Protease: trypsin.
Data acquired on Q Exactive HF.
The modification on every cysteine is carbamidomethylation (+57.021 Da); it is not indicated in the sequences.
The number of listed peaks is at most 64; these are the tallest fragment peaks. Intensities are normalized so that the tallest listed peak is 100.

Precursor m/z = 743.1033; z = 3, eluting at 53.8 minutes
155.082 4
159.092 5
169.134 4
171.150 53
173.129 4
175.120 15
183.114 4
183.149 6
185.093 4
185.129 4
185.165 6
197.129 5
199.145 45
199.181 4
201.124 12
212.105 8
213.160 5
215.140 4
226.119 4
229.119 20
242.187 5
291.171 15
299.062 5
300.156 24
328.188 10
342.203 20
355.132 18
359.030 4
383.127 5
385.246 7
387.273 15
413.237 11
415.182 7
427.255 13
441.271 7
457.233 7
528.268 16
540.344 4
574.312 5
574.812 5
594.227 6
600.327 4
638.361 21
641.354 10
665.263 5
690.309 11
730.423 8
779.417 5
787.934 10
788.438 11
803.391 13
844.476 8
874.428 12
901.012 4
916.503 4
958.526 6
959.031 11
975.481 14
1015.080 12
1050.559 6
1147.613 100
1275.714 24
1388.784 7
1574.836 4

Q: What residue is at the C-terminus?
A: R, arginine.

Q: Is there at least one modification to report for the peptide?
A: None to report.

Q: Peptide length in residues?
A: Length: 20 residues.

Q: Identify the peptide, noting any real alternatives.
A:
1. VVIDLIDAIKPGTINYDLVR | very strong, 99%

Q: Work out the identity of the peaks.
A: 1147.613: y10, 171.150: a2, 199.145: b2, 300.156: internal IDA, 1275.714: y11, 638.361: y11^2, 229.119: internal ID, 342.203: internal IDL, 175.120: y1, 387.273: y3, 427.255: b4, 201.124: internal ID-CO, 1015.080: y18^2, 959.031: y17^2 iso1, 788.438: y14^2 iso1, 787.934: y14^2, 328.188: internal VID, 844.476: y15^2, 730.423: y13^2, 1388.784: y12, 457.233: internal DLID, 441.271: internal VIDL, 958.526: y17^2, 185.165: internal VI-CO, 1050.559: y9, 242.187: internal IK, 213.160: internal VI, 574.812: y10^2 iso1, 574.312: y10^2, 197.129: internal TI-H2O, 779.417: y6, 540.344: b5, 155.082: internal PG, 901.012: y16^2, 1574.836: y14, 215.140: internal TI, 185.129: internal AI

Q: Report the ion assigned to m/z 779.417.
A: m/z: 779.417 | Ion: y6 | Description: the last 6 residues (NYDLVR), charge 1+

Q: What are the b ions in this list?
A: b2, b4 and b5.

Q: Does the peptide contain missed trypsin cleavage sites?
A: No missed cleavages.

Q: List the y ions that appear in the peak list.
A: y1, y3, y6, y9, y10, y11, y12, y13, y14, y15, y16, y17 and y18.